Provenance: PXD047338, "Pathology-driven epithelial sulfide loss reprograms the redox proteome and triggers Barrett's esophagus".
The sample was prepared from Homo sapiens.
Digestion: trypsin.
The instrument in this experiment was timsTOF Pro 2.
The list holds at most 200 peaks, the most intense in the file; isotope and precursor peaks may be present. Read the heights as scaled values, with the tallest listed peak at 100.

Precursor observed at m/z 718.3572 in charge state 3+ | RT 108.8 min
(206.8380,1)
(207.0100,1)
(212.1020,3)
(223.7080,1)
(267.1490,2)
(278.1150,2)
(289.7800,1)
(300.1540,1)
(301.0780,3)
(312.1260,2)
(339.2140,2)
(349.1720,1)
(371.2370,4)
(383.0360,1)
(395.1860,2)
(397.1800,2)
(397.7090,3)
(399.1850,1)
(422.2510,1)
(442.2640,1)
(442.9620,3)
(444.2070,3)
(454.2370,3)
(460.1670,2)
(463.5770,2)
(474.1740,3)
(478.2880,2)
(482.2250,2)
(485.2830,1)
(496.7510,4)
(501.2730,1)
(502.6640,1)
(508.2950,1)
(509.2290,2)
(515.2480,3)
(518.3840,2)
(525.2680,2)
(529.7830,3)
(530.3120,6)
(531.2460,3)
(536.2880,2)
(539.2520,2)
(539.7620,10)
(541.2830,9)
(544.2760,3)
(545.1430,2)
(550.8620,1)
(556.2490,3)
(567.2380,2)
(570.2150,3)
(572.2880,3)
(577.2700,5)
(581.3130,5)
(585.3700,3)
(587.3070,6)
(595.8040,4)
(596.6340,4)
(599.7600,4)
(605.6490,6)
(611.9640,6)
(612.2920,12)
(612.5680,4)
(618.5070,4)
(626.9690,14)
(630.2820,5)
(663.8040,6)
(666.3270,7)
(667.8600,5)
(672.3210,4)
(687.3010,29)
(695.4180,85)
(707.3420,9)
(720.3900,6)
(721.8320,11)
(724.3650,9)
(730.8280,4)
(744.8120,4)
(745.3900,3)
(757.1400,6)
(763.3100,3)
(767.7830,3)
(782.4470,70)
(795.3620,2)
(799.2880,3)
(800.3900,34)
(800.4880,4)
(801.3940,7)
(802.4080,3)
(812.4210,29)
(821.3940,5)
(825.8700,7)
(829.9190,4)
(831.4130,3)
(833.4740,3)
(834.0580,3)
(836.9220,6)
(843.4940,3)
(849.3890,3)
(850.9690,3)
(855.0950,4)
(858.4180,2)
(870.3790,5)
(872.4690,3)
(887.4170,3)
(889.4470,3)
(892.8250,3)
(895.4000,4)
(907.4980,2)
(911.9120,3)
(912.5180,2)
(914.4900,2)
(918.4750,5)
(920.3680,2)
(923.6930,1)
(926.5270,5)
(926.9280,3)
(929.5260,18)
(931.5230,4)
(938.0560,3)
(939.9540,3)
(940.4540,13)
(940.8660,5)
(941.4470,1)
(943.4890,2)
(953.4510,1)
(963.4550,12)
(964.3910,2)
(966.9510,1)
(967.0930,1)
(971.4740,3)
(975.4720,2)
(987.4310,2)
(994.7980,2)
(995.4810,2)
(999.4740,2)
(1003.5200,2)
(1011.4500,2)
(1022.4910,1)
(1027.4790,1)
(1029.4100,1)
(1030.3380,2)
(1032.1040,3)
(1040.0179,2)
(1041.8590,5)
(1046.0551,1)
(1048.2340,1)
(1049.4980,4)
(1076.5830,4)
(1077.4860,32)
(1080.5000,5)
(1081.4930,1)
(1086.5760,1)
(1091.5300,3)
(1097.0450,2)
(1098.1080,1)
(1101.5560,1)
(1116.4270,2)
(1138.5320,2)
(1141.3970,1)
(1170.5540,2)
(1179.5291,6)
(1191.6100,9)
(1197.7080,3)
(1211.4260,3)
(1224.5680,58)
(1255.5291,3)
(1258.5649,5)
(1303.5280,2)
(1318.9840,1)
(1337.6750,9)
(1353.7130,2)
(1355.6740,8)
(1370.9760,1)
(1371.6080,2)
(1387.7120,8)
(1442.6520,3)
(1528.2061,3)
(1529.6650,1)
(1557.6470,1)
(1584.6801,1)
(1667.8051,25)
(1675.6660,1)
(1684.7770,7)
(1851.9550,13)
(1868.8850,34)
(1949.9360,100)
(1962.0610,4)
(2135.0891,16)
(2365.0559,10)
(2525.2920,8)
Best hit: RATENDIYNFFSPLNPVR [confident, 99%]
Cleavages seen: 12 of 17 | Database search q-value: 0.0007 | Species: Homo sapiens | Order taken from the database: A2-N5, P13-L14, V17-R18
Ion assignments: 695.42 -> y6, 782.45 -> y7, 1224.57 -> b10, 800.39 -> b7, 1077.49 -> b9, 687.30 -> b6, 929.53 -> y8, 940.45 -> b16^2+, 963.46 -> b8, 666.33 -> y17^3+, 801.39 -> b7 isotope, 587.31 -> y10-NH3^2+, 1076.58 -> y9, 1049.50 -> a9, 371.24 -> y3, 529.78 -> y9-H2O^2+, 572.29 -> b5, 539.25 -> b9^2+, 460.17 -> int TEND, 1353.71 -> y11, 482.23 -> b8^2+, 1371.61 -> b11, 485.28 -> y4